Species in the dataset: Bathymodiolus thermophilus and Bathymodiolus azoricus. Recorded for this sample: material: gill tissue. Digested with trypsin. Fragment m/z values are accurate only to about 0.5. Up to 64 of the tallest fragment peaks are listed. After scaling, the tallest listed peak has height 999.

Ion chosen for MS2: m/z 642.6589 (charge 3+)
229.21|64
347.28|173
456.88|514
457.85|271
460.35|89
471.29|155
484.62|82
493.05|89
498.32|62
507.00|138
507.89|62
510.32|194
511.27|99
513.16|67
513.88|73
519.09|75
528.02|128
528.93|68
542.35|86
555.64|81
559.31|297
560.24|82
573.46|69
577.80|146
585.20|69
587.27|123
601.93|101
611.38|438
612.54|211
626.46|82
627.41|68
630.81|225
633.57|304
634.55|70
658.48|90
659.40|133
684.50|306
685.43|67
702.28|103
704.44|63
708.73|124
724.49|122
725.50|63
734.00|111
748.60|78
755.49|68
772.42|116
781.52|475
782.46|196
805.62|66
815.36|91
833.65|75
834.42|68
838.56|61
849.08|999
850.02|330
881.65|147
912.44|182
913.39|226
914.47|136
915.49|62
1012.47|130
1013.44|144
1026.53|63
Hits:
1. MTNLVGGVEDEGITYSIK, probability 0.99
Modifications: none
Elemental formula: C83H136N20O30S
Calculated monoisotopic mass: 1924.9452 Da
Matched intensity: 39%
Peak identities: y3 = 347.28, y4 = 510.32, y5 = 611.38, y6 = 724.49, y7 = 781.52, y9(2+) = 513.16, y10(2+) = 577.80, y13(2+) = 684.50, y14(2+) = 734.00, b4 = 460.35, b5 = 559.31, b8 = 772.42, b11(2+) = 573.46, b12(2+) = 601.93, b13(2+) = 658.48, b14(2+) = 708.73, y16-H2O(2+) = 838.56, b5-NH3 = 542.35, b8-NH3 = 755.49, b17-H2O(2+) = 881.65, b5 M+1 = 560.24, y5 M+1 = 612.54, y6 M+1 = 725.50, y7 M+1 = 782.46